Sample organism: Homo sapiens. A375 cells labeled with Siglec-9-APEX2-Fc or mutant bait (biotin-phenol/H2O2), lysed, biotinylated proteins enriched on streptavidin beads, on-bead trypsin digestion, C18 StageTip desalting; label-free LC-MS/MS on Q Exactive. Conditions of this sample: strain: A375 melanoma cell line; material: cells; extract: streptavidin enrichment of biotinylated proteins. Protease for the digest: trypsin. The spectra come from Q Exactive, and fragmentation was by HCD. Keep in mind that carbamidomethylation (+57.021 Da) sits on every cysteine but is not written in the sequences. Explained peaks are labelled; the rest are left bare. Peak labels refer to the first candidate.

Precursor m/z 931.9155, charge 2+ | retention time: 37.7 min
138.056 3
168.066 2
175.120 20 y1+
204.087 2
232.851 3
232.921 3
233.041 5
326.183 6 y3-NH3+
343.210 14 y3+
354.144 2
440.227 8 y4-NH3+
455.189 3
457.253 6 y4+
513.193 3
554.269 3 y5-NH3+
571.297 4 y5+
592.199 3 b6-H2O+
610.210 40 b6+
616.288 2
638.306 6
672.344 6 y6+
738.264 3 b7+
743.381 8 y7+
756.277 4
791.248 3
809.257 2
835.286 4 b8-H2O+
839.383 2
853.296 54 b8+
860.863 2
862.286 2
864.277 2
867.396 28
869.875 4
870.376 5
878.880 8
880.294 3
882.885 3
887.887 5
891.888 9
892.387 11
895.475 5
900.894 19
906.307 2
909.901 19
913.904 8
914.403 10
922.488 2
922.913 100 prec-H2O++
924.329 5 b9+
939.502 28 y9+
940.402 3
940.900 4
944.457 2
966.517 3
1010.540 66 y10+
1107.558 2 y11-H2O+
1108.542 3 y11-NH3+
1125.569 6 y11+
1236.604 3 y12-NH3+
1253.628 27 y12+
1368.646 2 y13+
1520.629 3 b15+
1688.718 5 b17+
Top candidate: EGANTDQDAPVATNNPAR with a sodium ion in place of a proton (+21.982 Da); the site is not settled (confidence 90%)
Protein match: Sialic acid-binding Ig-like lectin 9 (SIGLEC9, Q9Y336)
Protein's organism: Homo sapiens
Observed mass: 1861.816 Da